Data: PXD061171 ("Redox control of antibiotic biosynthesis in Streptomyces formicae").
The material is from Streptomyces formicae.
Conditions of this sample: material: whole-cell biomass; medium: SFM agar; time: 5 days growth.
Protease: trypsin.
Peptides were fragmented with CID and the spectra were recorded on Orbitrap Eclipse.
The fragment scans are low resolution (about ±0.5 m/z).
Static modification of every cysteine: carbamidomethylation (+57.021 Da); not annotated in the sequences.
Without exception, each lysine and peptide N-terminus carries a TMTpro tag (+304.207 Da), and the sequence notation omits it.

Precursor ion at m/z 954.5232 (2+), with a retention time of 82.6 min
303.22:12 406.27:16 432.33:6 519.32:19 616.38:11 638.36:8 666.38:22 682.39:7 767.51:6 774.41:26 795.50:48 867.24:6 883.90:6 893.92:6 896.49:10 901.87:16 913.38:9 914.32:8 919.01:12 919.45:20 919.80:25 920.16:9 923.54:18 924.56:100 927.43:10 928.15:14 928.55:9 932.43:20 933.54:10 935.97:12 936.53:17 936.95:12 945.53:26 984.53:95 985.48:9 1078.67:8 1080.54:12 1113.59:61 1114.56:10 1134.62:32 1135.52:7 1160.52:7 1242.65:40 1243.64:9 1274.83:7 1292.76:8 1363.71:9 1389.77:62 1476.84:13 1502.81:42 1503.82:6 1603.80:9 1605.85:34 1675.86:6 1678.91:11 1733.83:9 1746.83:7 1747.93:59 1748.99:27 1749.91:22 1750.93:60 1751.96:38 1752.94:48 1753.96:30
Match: TLFEEPIGTAIEQR, probability 0.99
Modified residues: only the fixed ones
Elemental formula: C79[13C]7H139N19[15N]2O27
Monoisotopic mass: 1907.0325 Da
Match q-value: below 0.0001
Precursor neutral mass: 1907.032 Da
Order taken from the database: P6-I7, G8-T9
Peaks accounted for: 303.22: y2; 406.27: b1; 432.33: y3; 519.32: b2; 616.38: y5; 638.36: a3; 666.38: b3; 767.51: a4; 774.41: y7; 795.50: b4; 896.49: a5; 924.56: b5; 945.53: precursor-H2O++; 984.53: y9; 985.48: y9 M+1; 1113.59: y10; 1114.56: y10 M+1; 1134.62: b7; 1135.52: b7 M+1; 1242.65: y11; 1243.64: y11 M+1; 1274.83: b9-H2O; 1292.76: b9; 1363.71: b10; 1389.77: y12; 1476.84: b11; 1502.81: y13; 1503.82: y13 M+1; 1605.85: b12; 1733.83: b13